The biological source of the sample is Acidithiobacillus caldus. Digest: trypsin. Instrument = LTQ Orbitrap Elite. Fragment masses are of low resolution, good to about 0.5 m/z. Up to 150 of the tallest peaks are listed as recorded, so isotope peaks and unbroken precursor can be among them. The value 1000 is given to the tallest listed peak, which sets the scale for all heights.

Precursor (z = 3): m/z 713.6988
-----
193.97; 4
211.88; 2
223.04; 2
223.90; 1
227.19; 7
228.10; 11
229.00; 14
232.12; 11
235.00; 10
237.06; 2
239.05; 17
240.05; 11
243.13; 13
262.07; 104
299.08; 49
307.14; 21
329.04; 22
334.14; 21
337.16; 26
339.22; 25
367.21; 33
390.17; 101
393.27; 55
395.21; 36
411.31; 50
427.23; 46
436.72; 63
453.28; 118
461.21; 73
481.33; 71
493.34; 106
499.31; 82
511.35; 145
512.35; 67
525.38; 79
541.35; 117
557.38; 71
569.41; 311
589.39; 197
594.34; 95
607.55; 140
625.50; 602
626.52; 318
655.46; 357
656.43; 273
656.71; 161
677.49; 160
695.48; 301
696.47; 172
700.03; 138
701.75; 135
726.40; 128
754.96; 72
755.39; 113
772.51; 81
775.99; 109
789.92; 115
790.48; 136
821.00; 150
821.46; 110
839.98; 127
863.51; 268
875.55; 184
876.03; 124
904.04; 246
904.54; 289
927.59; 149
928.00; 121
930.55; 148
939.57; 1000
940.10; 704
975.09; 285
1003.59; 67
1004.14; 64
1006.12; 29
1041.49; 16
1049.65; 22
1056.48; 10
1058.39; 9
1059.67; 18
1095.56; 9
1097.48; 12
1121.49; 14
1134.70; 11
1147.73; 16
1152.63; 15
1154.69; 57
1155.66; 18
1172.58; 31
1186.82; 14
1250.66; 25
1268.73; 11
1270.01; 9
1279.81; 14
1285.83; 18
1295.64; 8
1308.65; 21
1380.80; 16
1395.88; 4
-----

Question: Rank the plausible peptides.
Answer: GAVASLMAAVSTLLQHAGAGAAGD
Reliability: secure, 99%

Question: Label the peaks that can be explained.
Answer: y3 = 262.07; y5 = 390.17; y6 = 461.21; y8 = 589.39; y9 = 726.40; y17 2+ = 755.39; y18 2+ = 821.00; y22 2+ = 1006.12; b4 = 299.08; b6 = 499.31; b9 = 772.51; b13 = 1172.58; b16 2+ = 775.99; b18 2+ = 839.98; b19 2+ = 875.55; b20 2+ = 904.04; b21 2+ = 939.57; b22 2+ = 975.09; b23 2+ = 1003.59; y14-H2O = 1250.66; b6-H2O = 481.33; b13-H2O = 1154.69; b21-H2O 2+ or a11 = 930.55; b13-H2O 13C = 1155.66

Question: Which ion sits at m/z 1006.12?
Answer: m/z 1006.12, ion y22 2+, the last 22 residues (VASLMAAVSTLLQHAGAGAAGD), charge 2+.

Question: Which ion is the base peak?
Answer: The annotation at m/z 939.57 is b21 2+, which stands for the first 21 residues (GAVASLMAAVSTLLQHAGAGA), charge 2+.

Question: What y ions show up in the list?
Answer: y3, y5, y6, y8, y9, y17, y18 and y22.